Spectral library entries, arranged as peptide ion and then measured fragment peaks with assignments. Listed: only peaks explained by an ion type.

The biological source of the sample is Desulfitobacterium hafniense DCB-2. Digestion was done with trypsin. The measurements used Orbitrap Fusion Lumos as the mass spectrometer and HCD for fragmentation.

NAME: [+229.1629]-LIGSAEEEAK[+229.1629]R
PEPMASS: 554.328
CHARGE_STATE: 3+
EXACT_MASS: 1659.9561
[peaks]
102.055, 139 [imm(E)] / 158.093, 47 [y1-NH3]
175.119, 219 [y1] / 230.171, 999 [whole tag]
302.212, 119 [y3++] / 315.261, 88 [a1]
343.256, 193 [b1] / 366.733, 94 [y4++]
456.340, 80 [b2] / 513.361, 71 [b3]
515.353, 46 [y2-NH3] / 531.300, 149 [y7++]
586.390, 65 [y3-NH3] / 600.394, 110 [b4]
603.323, 43 [y9++] / 659.864, 137 [y10++]
660.366, 212 [y10++ iso1] / 671.431, 108 [b5]
715.435, 41 [y4-NH3] / 800.474, 142 [b6]
929.517, 97 [b7] / 1058.557, 46 [b8]
1205.634, 102 [y9]
Reliability: firm